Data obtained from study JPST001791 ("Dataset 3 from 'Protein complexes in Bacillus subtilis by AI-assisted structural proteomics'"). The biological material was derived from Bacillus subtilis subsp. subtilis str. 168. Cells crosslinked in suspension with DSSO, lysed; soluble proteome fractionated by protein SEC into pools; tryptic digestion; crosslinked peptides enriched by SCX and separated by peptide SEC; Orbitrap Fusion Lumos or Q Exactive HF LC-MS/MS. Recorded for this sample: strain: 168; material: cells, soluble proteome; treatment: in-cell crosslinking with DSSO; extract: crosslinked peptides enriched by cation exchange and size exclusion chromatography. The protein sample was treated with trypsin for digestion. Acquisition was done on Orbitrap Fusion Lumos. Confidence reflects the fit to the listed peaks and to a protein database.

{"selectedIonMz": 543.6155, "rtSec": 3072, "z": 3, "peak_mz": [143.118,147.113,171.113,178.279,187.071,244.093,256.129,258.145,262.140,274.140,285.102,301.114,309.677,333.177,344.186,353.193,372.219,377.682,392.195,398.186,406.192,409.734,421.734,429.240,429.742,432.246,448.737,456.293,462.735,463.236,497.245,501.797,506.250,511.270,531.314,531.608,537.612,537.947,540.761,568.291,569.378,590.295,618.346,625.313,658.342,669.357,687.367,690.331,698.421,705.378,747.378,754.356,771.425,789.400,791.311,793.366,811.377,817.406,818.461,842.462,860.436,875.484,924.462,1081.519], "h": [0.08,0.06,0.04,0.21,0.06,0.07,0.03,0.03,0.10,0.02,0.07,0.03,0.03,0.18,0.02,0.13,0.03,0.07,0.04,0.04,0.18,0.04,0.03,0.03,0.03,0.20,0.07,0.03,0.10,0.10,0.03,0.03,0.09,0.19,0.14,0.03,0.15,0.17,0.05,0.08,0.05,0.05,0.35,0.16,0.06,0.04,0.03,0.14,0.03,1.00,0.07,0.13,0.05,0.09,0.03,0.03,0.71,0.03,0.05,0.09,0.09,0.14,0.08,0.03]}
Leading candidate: HM[Oxidation]LIGGEGLSSVVADK (near certain)
Modified residues: oxidation on M2 | Chemical formula: C69H117N19O24S | Precursor error: +0.4 ppm | Protein: Surfactin synthase subunit 1 (srfAA, P27206) | Position in protein: 719-734 | Species: Bacillus subtilis | Precursor neutral mass: 1627.825 Da | Order taken from the database: H1-M2
Ion assignments: 705.38: y7, 811.38: b8, 618.35: y6, 432.25: y4, 511.27: b4, 406.19: b8^2, 333.18: y3, 537.95: p-H2O^3 isotope, 625.31: b6, 537.61: p-H2O^3, 875.48: y9, 531.31: y5, 754.36: b7, 353.19: y7^2, 262.14: y2, 463.24: b9^2 isotope, 462.74: b9^2, 506.25: b10^2, 924.46: b9, 143.12: int. IG-CO, 568.29: b5, 747.38: b8-CH4SO, 244.09: int. GGE, 285.10: b2, 377.68: b7^2, 187.07: int. GE, 147.11: y1, 540.76: b11-H2O^2, 590.30: b12-H2O^2, 818.46: y8, 171.11: int. IG, 398.19: b3, 409.73: y8^2, 793.37: b8-H2O, 256.13: int. SSV-H2O, 258.15: int. GLS, 497.25: b10-H2O^2, 309.68: y6^2, 301.11: int. GGEG, 429.24: y9-H2O^2, 687.37: y7-H2O, 274.14: int. SSV, 344.19: y7-H2O^2